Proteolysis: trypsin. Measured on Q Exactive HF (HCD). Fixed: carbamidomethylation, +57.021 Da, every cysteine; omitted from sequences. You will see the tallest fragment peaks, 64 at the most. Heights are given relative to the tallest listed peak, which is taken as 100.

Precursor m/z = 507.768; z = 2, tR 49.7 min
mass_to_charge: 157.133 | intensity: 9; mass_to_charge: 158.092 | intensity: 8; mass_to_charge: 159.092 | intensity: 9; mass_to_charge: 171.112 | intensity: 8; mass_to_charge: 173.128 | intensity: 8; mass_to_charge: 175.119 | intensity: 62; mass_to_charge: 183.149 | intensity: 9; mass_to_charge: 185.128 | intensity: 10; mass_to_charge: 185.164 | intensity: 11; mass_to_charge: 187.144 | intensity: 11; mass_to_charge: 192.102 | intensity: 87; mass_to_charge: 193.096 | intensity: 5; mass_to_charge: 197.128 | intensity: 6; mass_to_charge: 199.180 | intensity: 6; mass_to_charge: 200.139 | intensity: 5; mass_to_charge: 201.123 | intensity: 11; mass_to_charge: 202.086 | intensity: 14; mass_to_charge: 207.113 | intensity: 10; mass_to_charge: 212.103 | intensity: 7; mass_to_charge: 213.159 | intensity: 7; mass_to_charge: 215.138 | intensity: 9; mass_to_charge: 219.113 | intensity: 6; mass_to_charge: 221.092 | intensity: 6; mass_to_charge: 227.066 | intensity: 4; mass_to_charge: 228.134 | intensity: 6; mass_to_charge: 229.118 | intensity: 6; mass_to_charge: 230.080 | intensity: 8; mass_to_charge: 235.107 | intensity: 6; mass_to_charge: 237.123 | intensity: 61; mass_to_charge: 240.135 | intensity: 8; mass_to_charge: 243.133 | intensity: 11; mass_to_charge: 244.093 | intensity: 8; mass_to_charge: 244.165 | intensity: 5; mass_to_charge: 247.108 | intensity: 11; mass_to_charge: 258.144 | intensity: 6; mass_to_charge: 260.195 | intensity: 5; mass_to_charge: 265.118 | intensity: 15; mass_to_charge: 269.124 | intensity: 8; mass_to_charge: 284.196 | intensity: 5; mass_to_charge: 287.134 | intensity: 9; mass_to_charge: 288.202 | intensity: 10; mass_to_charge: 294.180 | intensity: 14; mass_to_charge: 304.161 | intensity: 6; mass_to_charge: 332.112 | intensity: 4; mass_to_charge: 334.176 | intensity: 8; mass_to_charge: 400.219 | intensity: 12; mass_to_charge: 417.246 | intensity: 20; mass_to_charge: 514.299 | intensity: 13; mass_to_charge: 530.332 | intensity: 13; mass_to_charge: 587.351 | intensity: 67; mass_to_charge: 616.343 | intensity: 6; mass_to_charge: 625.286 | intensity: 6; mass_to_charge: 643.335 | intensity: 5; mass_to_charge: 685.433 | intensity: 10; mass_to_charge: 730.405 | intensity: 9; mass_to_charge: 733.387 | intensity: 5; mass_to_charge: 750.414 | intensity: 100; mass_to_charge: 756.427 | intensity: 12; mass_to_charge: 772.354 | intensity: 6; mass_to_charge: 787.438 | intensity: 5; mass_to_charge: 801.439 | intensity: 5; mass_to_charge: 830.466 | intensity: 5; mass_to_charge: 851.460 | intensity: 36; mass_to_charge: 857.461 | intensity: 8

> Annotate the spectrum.
y1-NH3 = 158.092; int GI = 171.112; y1 = 175.119; int YG-CO = 193.096; int LE-CO = 215.138; int YG = 221.092; a2 = 237.123; int LE = 243.133; b2-H2O = 247.108; b2 = 265.118; int GIL = 284.196; y2-NH3 = 287.134; y5++ = 294.180; y2 = 304.161; int YGI = 334.176; y3-NH3 = 400.219; y3 = 417.246; y4 = 530.332; y5 = 587.351; y6-NH3 = 733.387; y6 = 750.414; y7 = 851.460

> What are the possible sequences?
YTYGILER
Certainty: firm, 99%

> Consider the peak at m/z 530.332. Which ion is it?
m/z 530.332 = y4; the last 4 residues (ILER), charge 1+.

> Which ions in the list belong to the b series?
b2.